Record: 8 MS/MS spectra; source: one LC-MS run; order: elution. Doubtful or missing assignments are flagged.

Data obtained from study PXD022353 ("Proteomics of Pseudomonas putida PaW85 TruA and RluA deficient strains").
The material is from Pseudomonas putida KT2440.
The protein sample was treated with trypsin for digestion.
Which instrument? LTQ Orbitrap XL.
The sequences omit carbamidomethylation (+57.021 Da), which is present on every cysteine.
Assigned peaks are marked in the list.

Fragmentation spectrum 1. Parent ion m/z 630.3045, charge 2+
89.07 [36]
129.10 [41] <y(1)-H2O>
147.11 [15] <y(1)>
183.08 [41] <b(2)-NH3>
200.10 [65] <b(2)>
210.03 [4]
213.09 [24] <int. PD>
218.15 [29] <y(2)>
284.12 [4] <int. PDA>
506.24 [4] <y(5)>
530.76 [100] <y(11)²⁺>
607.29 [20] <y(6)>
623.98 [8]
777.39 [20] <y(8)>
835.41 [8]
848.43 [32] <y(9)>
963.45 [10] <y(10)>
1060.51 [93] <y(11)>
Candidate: AQPDAGLTGCAAK - confident, 99%

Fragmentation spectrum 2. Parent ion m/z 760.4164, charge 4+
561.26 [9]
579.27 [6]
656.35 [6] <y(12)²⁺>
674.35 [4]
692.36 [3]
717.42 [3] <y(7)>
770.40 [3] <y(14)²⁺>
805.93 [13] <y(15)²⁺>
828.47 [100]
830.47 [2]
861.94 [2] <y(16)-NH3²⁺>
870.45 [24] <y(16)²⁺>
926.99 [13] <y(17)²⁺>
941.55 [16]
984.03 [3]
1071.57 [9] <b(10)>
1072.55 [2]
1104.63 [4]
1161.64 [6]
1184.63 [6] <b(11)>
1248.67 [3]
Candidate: VTLKVEGQSELIEAEVVKDHDSLTGLAR isolated at M+2 - fairly confident, 90%

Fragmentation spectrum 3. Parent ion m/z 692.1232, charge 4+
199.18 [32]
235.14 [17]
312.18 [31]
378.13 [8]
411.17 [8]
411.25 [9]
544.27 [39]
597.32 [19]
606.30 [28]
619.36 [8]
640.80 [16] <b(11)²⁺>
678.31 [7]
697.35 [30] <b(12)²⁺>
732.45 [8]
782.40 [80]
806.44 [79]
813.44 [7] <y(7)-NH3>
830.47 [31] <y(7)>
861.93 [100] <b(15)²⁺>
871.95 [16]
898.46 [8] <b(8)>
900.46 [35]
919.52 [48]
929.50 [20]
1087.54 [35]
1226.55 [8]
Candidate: ERGVDVLEMHNLLTDIVQNKEALK isolated at M+1 - tentative, 60%

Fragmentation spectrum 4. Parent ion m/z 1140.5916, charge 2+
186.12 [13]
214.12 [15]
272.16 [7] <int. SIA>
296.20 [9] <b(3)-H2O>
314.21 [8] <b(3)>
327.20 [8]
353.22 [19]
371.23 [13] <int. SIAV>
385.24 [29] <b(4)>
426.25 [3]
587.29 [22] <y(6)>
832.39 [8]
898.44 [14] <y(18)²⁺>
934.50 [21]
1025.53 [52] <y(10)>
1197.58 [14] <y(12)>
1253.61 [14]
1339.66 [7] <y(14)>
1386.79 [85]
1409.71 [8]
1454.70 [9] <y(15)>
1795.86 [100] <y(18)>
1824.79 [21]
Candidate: LSIAVPMLDAAGDPILDGSGNPR isolated at M+1 - fairly confident, 90%

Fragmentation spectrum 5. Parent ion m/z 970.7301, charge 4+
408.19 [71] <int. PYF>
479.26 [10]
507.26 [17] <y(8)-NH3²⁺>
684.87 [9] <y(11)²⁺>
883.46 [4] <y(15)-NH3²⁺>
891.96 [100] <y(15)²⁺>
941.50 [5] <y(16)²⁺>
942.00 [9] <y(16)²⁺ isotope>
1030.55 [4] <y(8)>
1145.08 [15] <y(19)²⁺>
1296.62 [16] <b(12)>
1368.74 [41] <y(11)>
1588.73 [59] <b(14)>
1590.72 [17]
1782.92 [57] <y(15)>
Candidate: AELTLEALHSACYEPYFVPESTPLQMQLLNFHK isolated at M+3 - tentative, 60%

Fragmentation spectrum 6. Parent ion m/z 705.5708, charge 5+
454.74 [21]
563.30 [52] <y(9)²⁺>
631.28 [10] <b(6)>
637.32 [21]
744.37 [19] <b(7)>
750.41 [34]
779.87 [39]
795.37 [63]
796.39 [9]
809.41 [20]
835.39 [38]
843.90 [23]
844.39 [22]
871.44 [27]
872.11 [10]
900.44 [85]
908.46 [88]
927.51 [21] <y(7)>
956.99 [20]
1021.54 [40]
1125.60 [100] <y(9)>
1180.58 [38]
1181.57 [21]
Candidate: NSNIMAIAPTATIANITGVSQSIEPTYQNLYVK isolated at M+1 - tentative, 55%

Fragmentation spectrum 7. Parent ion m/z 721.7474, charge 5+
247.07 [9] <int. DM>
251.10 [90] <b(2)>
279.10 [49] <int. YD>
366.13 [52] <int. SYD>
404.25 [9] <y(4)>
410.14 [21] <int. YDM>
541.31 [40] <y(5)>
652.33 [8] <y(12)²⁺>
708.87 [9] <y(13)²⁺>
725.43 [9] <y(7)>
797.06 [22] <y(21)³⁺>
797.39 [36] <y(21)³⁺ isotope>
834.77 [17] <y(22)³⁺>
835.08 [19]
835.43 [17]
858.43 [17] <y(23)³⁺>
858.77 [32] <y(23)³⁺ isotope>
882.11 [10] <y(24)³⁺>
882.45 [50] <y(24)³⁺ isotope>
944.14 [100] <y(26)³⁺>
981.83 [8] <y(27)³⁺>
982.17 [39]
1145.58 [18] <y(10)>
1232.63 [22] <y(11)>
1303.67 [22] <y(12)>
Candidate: YSYDMLGEAALTEHDAQKYLASYEQAIHSIGK isolated at M+2 - fairly confident, 85%

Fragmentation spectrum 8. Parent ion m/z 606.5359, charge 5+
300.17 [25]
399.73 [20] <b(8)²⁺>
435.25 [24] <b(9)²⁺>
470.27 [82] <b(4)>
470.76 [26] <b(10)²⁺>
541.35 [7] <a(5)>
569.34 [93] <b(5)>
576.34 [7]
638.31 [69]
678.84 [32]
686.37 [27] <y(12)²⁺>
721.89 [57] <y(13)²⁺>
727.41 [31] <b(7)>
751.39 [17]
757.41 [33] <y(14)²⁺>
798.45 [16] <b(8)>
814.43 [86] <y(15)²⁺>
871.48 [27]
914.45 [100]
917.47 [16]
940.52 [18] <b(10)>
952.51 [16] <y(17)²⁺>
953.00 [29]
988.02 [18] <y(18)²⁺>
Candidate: RIEAVTGAAALAYLNAAEEQVKEAAQLVK isolated at M+1 - tentative, 60%; or RIEAVTGAAALAYLNAAEEQLKEAANLVK isolated at M+1 - doubtful, 25%
More than one peptide fits the precursor and some of the fragments.